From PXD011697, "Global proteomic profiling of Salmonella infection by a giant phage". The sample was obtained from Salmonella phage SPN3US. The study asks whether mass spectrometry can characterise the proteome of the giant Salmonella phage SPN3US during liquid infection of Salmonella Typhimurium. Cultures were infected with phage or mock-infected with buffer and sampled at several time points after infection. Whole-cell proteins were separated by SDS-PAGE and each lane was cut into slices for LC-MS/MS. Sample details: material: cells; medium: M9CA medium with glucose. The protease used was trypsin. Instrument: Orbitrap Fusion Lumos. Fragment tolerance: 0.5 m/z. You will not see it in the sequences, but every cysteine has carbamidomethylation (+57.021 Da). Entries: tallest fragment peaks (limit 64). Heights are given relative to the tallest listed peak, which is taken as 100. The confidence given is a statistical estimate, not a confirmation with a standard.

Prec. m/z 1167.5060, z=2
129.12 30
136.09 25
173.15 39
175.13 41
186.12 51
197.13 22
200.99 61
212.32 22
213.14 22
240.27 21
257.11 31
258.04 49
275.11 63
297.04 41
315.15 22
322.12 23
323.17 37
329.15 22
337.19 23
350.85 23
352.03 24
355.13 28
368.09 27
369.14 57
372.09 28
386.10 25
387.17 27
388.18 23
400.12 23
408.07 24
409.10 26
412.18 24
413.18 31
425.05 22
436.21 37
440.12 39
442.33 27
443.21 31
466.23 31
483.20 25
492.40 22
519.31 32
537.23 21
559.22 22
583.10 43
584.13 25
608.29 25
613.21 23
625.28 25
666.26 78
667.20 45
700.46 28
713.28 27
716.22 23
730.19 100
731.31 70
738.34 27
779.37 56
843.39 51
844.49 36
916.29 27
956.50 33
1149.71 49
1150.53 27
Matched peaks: 175.13 is y_1, 322.12 is y_2, 436.21 is y_3, 583.10 is y_4, 730.19 is y_5, 843.39 is y_6, 956.50 is y_7, 200.99 is b_2, 258.04 is b_3, 386.10 is b_4, 713.28 is y_5-NH3, 368.09 is b_4-H2O, 369.14 is b_4-NH3, 440.12 is b_5-NH3, 625.28 is b_7-H2O, 173.15 is a_2
Top candidate: AEGQADAAM[Oxidation]EDGDTLIFM[Oxidation]NFR, probability 99%
Formula: C97H148N26O37S2; Intensity explained: 31%; Bond coverage: 10 of 20; Residues the ladder does not order: A1-E2, A5-T14